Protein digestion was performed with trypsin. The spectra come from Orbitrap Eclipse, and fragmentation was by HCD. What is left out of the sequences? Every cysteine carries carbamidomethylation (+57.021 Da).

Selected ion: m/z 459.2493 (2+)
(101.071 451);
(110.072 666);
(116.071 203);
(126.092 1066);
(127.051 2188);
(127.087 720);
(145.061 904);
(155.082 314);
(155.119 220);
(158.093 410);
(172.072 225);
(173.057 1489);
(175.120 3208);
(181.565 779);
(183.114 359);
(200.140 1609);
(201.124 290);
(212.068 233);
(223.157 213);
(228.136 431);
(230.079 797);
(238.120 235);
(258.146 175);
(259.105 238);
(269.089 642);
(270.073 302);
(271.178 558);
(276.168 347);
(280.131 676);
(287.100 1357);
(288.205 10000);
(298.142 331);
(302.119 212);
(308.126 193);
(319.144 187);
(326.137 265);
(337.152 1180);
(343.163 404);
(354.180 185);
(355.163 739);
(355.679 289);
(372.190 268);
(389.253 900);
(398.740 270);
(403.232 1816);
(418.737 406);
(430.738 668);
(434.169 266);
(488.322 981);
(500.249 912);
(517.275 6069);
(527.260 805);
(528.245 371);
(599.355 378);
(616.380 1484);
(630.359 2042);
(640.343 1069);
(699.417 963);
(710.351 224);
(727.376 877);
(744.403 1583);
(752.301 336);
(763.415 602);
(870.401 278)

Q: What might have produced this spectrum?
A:
#1 GPM(ox)QVLTR	99%

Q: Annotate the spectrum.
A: immonium Q 101.071; a2 127.087; b2 155.082; y1-NH3 158.093; y1 175.120; b3-CH4SO 238.120; y2 276.168; b3 302.119; y3 389.253; y7-CH4SO²⁺ 398.740; y7²⁺ 430.738; y4 488.322; y5-NH3 599.355; y5 616.380; y6-CH4SO 699.417; y6 763.415

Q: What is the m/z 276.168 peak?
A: What appears at m/z 276.168 is y2, namely the last 2 residues (TR), charge 1+.